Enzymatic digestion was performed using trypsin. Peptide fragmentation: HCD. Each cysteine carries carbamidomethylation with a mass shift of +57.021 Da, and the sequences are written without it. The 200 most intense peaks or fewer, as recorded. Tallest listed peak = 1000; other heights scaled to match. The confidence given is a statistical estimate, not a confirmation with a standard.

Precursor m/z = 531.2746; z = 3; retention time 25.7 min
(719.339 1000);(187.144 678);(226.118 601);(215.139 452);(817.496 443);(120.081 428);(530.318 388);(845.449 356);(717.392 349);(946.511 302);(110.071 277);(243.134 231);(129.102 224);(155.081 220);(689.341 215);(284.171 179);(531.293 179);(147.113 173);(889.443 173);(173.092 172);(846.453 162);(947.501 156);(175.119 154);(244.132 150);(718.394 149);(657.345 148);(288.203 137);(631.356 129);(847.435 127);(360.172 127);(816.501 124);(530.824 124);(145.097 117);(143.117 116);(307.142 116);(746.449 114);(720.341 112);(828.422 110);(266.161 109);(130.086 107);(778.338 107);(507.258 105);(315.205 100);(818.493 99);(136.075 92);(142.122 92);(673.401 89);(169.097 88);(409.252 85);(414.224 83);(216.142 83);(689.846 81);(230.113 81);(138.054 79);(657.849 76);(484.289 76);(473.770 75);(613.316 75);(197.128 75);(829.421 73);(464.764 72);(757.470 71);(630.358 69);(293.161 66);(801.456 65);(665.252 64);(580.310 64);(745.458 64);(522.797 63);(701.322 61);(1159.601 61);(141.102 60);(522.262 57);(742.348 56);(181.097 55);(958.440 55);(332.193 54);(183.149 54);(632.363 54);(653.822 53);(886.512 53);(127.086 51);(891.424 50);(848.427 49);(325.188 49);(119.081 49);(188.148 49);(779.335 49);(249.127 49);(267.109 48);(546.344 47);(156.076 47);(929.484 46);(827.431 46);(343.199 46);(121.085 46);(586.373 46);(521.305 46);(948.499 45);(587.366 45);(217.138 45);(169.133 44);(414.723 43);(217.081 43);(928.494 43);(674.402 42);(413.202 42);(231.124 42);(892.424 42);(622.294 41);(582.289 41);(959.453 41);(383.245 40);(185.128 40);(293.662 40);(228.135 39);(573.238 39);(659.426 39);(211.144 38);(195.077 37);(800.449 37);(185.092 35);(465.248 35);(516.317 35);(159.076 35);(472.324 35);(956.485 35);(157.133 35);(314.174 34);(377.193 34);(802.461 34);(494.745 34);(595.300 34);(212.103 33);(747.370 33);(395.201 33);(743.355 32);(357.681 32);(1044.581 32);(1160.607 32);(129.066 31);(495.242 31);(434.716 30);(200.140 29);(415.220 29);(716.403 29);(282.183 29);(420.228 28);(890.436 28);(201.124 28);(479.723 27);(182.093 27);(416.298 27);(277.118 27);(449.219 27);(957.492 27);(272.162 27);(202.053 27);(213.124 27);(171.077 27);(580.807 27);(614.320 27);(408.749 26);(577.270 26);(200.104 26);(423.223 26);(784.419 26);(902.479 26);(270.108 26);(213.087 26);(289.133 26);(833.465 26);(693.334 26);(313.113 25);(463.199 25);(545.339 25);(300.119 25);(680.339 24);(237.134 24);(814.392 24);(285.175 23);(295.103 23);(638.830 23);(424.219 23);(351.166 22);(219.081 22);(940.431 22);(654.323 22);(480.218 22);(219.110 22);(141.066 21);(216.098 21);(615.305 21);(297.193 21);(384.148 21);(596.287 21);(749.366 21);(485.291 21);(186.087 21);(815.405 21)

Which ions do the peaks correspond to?
y1 +K: 147.113
y3 +GQ: 332.193
y5 +VR: 587.366
y7 +GL: 757.470
y8 +E: 886.512
y10 +GT: 1044.581
y10++: 522.797
y11 +D: 1159.601
y11++: 580.310
y12++ +M(+15.99): 653.822
y13++ +A: 689.341
b2 +TI: 215.139
y1-H2O: 129.102
y1-NH3: 130.086
y13-CH4SO++: 657.345
y13-H2O++: 680.339
b2-H2O: 197.128
b12-NH3++: 622.294
a2: 187.144
a2 M+1: 188.148
b2 M+1: 216.142
y11++ M+1: 580.807
y12++ M+1: 654.323
y13-CH4SO++ M+1: 657.849
y13++ M+1: 689.846
y11 M+1: 1160.607

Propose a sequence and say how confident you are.
1. TIAM(+15.99)DGTEGLVRGQK | very high, 99%
Likely interfering peptide: KHEAFETDFTVHK, charge 3, m/z 530.26; its peaks: b2 266.161, y2 284.171, b3 395.201, y4 484.289, y5 631.356, b6 742.348, y7 847.435